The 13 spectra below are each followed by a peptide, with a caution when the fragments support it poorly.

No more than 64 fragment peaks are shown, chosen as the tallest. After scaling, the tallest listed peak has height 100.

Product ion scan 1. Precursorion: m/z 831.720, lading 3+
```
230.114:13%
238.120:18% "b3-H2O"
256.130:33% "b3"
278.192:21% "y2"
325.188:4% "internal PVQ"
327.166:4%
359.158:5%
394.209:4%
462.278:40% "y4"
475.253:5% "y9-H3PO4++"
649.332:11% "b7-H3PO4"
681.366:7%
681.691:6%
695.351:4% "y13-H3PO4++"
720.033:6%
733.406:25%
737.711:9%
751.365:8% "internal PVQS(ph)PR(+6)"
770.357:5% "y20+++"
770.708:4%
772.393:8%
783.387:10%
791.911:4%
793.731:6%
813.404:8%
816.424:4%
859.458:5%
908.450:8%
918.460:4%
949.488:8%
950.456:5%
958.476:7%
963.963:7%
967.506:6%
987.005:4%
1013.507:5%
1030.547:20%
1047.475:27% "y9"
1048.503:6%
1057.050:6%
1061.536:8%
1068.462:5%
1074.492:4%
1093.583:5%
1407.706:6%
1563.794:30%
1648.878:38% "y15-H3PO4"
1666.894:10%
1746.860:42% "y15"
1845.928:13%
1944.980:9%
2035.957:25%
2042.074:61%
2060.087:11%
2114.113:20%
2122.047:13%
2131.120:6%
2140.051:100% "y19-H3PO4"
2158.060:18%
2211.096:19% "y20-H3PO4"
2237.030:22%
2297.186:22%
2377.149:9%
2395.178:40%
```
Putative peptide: SPAPVQS(ph)PR(+6)PQSQPPHSS(ph)PSPR(+6) (tentative, 60%); SPAPVQS(ph)PR(+6)PQSQPPHS(ph)SPSPR(+6) (doubtful, 10%); S(ph)PAPVQSPR(+6)PQSQPPHSS(ph)PSPR(+6) (doubtful, 10%)

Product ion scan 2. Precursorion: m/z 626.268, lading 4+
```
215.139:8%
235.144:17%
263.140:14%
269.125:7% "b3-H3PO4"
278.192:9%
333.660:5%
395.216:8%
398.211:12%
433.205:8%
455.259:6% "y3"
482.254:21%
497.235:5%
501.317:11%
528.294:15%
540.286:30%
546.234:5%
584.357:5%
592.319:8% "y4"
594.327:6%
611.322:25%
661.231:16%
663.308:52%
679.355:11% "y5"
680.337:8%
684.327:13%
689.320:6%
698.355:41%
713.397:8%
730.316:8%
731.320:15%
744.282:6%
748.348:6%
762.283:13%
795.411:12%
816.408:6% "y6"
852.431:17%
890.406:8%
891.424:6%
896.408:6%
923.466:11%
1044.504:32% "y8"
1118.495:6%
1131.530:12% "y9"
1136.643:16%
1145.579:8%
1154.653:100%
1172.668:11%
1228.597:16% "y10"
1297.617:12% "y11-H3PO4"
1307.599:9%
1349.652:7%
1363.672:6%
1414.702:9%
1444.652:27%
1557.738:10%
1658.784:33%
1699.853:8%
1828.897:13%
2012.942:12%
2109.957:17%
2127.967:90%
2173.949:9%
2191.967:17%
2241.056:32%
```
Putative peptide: AQS(ph)VSLEGSAPS(ph)PSPMHSHHHR(+6) (doubtful, 35%); AQSVSLEGS(ph)APS(ph)PSPMHSHHHR(+6) (doubtful, 25%); AQSVS(ph)LEGSAPS(ph)PSPMHSHHHR(+6) (doubtful, 20%)

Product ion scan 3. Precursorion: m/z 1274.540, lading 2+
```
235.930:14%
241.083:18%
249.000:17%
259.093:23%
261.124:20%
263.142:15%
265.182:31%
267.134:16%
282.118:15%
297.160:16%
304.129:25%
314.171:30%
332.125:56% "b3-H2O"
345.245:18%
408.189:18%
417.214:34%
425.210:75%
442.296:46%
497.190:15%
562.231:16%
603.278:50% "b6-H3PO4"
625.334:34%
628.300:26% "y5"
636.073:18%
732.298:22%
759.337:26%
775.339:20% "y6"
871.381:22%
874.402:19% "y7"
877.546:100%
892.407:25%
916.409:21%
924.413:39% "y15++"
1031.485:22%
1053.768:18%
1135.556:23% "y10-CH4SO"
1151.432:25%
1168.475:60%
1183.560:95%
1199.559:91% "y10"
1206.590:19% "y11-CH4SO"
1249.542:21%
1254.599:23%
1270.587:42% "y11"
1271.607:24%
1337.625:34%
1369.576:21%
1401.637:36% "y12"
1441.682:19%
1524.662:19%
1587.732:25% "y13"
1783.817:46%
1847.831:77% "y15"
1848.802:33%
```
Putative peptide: DSFIGT(ph)PYWMAPEVVM(ox)C(cam)ETSK(+4) (tentative, 50%); DS(ph)FIGTPYWMAPEVVM(ox)C(cam)ETSK(+4) (tentative, 40%)

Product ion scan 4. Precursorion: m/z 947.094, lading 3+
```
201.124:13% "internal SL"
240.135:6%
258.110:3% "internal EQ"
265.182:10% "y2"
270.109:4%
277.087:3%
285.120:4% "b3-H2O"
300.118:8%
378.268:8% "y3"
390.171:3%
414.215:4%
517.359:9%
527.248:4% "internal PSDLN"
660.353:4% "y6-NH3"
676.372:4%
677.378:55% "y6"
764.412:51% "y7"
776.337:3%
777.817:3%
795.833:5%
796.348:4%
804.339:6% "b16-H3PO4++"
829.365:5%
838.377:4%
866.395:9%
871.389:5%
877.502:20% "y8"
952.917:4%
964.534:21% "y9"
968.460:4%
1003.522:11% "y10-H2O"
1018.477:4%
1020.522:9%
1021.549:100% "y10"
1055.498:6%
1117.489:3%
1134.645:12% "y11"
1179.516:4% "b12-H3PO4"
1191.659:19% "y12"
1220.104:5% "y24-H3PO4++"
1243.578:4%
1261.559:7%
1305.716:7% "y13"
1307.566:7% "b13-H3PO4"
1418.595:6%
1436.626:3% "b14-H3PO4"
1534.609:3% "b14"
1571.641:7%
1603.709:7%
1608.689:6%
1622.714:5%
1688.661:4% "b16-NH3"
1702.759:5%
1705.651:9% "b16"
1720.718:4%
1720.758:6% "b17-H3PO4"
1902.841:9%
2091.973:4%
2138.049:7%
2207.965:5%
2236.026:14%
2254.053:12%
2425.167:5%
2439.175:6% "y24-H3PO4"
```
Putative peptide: SSQGT(ph)ESGK(+4)DSEQENGLGSLSPSDLNK(+4) (doubtful, 35%); SSQGTESGK(+4)DS(ph)EQENGLGSLSPSDLNK(+4) (doubtful, 25%); SSQGTES(ph)GK(+4)DSEQENGLGSLSPSDLNK(+4) (doubtful, 25%); S(ph)SQGTESGK(+4)DSEQENGLGSLSPSDLNK(+4) (doubtful, 5%)

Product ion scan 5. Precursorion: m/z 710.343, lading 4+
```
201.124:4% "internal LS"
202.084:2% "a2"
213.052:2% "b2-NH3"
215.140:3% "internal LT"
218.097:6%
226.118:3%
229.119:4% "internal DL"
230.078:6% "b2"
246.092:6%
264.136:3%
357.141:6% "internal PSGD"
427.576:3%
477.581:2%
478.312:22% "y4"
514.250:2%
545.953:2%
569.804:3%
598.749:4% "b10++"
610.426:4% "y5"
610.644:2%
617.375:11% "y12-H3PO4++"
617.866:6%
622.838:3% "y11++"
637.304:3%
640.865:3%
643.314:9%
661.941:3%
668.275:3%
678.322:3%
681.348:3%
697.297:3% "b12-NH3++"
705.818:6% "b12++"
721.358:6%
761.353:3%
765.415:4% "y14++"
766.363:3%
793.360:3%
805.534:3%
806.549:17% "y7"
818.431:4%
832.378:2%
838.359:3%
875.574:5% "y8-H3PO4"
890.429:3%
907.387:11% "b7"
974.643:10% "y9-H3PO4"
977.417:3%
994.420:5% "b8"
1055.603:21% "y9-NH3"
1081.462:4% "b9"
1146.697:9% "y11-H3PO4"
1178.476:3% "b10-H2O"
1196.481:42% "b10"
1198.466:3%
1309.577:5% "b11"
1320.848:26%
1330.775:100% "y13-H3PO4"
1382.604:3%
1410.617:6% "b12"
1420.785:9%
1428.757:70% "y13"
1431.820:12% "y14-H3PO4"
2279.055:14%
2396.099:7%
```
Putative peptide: DNEER(+6)EQSSDLTPSGDVS(ph)PVK(+4)PLSR(+6) (confident, 99%)
Molecular formula: C100[13C]12H181[2H]4N34O49P
Explained intensity: 71%
Bond coverage: 11 of 24

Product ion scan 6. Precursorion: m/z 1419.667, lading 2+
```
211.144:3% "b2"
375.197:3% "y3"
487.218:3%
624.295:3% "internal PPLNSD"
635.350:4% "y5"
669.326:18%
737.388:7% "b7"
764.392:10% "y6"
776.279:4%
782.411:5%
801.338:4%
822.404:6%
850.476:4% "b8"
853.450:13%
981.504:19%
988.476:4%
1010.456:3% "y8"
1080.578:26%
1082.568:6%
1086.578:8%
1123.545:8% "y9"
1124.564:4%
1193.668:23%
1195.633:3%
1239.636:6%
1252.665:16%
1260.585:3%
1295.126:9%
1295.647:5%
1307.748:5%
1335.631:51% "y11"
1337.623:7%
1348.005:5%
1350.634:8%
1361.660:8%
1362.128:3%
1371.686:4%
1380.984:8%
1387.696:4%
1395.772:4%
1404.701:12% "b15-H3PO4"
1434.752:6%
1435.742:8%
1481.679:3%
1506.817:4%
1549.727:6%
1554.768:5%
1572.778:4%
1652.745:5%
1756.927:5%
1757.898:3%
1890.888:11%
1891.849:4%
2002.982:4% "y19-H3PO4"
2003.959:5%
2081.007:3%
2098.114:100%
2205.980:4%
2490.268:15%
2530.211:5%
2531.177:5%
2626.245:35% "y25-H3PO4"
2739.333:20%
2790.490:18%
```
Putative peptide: LPPLNSDIGGSS(ph)ANVPDLMDEFIAER as its M+1 isotope (tentative, 50%); LPPLNSDIGGS(ph)SANVPDLMDEFIAER as its M+1 isotope (doubtful, 35%)

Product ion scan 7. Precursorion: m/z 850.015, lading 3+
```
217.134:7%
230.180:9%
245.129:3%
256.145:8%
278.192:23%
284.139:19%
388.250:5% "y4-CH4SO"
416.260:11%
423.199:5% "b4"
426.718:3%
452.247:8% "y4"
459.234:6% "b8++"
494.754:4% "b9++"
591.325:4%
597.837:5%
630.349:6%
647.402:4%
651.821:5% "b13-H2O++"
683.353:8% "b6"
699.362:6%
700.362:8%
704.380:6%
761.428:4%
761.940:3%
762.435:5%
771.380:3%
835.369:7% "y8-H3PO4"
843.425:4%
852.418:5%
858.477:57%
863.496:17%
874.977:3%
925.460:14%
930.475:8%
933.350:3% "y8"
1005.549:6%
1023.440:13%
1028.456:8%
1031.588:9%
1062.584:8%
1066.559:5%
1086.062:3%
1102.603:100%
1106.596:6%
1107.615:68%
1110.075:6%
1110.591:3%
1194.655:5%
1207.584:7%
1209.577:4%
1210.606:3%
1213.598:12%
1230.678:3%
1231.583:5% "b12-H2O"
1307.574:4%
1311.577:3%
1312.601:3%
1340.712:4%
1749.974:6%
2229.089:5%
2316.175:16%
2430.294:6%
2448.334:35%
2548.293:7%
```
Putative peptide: DGLHFLPHASSSAQS(ph)PC(cam)GS(ph)PGM(ox)K(+4) (tentative, 50%); DGLHFLPHAS(ph)SSAQSPC(cam)GS(ph)PGM(ox)K(+4) (doubtful, 5%); DGLHFLPHASSS(ph)AQSPC(cam)GS(ph)PGM(ox)K(+4) (doubtful, 5%); DGLHFLPHAS(ph)SSAQS(ph)PC(cam)GSPGM(ox)K(+4) (doubtful, 5%)

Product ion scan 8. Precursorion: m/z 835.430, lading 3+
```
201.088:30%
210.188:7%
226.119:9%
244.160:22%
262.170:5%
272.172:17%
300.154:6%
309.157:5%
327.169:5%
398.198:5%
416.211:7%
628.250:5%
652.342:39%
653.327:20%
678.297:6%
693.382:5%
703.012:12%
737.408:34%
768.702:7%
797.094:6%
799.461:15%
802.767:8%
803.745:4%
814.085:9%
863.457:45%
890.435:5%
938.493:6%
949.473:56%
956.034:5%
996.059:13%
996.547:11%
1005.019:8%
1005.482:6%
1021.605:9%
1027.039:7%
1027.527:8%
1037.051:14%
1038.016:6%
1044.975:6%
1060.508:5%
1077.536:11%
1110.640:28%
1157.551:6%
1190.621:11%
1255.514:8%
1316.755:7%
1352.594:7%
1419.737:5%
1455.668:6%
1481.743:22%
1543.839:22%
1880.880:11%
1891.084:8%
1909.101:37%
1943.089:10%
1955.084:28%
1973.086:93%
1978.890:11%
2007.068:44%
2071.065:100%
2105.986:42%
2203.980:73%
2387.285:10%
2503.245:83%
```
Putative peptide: unassigned

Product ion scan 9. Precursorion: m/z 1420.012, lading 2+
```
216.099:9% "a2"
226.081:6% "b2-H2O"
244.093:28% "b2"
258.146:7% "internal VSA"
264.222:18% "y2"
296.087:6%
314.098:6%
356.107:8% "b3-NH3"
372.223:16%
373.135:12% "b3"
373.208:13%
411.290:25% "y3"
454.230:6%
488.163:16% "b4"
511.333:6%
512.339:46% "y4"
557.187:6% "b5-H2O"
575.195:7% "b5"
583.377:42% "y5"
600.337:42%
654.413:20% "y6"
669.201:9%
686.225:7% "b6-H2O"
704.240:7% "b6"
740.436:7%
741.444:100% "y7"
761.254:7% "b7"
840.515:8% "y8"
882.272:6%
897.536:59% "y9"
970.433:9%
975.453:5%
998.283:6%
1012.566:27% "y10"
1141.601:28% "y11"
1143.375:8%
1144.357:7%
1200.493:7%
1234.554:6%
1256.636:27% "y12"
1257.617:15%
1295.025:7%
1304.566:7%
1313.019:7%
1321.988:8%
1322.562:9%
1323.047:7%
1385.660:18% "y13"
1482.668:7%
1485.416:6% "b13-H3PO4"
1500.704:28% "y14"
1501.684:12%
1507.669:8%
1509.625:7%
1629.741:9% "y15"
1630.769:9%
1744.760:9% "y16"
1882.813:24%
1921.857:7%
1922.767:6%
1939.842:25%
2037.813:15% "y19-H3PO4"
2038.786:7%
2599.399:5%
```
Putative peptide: NEEDSEGS(ph)S(ph)DEDEDEDGVSAATFLK(+4) (confident, 99%)
Molecular formula: C106H157[2H]4N27O60P2
Explained intensity: 64%
Bond coverage: 21 of 24

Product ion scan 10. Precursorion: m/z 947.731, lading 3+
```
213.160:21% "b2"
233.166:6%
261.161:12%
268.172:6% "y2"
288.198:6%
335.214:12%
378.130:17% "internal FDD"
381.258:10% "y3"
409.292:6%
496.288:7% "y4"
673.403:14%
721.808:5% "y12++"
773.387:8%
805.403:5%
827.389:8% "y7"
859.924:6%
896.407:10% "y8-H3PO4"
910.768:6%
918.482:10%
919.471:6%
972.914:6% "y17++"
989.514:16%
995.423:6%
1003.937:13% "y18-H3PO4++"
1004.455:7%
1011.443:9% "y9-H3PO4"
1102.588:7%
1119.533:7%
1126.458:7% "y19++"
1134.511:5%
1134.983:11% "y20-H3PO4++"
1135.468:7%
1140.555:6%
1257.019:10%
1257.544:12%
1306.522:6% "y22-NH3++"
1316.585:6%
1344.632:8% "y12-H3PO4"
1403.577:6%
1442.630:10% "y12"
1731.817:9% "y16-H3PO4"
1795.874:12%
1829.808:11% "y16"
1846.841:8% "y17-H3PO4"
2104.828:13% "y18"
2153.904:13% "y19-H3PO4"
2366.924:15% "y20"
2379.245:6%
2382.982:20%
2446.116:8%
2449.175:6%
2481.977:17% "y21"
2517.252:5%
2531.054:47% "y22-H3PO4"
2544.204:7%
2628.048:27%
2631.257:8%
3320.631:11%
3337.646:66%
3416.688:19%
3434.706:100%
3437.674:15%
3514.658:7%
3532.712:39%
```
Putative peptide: LVFDDFC(cam)DSSNVSNK(+4)DS(ph)SEDDISR(+6) (fairly confident, 95%)
Molecular formula: C106[13C]6H168[2H]4N31O51PS
Explained intensity: 35%
Bond coverage: 12 of 23

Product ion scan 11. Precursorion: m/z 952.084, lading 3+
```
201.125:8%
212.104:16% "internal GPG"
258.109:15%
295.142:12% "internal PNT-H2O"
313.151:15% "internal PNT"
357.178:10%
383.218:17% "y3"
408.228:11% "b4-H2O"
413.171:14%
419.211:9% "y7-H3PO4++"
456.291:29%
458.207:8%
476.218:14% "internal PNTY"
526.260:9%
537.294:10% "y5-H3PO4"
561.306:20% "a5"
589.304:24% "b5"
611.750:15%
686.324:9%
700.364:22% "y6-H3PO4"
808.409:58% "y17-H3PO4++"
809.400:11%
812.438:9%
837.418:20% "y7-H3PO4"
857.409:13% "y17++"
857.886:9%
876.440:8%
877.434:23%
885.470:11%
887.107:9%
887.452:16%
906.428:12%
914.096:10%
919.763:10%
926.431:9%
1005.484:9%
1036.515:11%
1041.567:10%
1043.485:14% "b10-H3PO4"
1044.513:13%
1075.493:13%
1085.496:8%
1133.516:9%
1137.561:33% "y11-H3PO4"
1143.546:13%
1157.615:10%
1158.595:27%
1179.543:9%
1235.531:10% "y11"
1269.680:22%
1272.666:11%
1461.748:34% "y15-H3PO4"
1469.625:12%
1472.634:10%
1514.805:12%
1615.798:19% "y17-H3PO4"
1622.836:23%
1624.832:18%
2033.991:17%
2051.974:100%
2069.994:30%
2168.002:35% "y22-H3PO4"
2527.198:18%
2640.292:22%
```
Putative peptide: LPNTYPNSSS(ph)PGPGGLGGSVHYAT(ph)MAR(+6) (tentative, 55%); LPNTYPNS(ph)SSPGPGGLGGSVHYAT(ph)MAR(+6) (doubtful, 15%); LPNT(ph)YPNSSSPGPGGLGGSVHYAT(ph)MAR(+6) (doubtful, 10%); LPNTYPNSS(ph)SPGPGGLGGSVHYAT(ph)MAR(+6) (doubtful, 10%)

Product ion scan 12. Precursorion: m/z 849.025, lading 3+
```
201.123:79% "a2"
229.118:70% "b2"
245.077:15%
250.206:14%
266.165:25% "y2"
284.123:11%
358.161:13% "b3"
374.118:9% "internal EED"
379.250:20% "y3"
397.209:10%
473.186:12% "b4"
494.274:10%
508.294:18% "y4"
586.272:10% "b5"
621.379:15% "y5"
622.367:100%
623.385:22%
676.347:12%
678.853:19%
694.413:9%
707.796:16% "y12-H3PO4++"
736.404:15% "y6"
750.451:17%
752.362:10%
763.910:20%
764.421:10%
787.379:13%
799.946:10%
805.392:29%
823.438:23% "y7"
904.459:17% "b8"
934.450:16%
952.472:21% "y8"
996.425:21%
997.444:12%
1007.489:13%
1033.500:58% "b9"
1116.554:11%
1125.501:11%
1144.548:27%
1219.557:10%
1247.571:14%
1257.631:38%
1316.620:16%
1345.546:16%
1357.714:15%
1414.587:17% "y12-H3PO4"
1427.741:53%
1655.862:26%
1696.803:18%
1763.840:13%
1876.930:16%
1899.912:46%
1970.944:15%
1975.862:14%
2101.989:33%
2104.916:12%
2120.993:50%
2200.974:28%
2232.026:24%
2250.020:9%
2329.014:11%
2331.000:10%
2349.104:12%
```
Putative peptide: VEEDLK(+4)ADEPS(ph)S(ph)EESDLEIDK(+4) (confident, 99%)
Molecular formula: C98H151[2H]8N23O51P2
Explained intensity: 32%
Bond coverage: 13 of 20

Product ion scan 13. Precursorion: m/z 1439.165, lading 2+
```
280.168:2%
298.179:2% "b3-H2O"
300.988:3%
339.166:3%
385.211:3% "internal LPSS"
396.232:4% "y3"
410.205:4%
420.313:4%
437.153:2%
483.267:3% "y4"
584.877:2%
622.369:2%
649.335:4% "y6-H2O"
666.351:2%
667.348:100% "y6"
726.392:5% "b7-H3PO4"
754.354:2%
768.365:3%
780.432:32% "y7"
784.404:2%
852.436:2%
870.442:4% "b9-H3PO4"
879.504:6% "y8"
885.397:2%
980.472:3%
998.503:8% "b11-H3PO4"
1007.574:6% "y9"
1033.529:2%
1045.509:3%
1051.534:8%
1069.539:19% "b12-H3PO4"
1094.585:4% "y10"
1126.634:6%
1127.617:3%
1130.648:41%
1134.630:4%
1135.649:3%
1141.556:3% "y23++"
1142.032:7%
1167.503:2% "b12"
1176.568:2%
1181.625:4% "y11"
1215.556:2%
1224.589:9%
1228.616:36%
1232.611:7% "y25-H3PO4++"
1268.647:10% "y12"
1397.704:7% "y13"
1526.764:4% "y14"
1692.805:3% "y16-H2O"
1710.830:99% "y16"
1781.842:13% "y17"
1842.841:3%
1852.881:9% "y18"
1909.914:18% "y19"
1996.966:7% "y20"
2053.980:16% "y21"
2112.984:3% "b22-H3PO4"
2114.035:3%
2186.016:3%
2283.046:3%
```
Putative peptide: ITTLS(ph)PMGSGAAPSEESSSQVLPSSSQR(+6) (leaning, 70%); ITT(ph)LSPMGSGAAPSEESSSQVLPSSSQR(+6) (doubtful, 25%); IT(ph)TLSPMGSGAAPSEESSSQVLPSSSQR(+6) (doubtful, 5%)

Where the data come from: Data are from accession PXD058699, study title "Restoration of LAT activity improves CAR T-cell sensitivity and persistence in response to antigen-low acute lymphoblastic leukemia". Sample species: Homo sapiens. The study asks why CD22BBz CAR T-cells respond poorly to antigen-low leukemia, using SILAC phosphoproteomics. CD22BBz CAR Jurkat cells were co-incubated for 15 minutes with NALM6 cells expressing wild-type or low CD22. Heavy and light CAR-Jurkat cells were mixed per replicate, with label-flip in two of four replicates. SDS/TCEP lysis, SP3 digestion with Lys-C/trypsin, TiO2 then Fe-NTA phosphopeptide enrichment, high-pH C18 fractionation into 12 concatenated fractions; SILAC (light/medium/heavy) analysed on Q Exactive HF-X. The sample was digested using trypsin. Mass spectrometer: Q Exactive HF-X. Peaks come from MaxQuant's processed lists, in which most multiply charged fragments are given as 1+.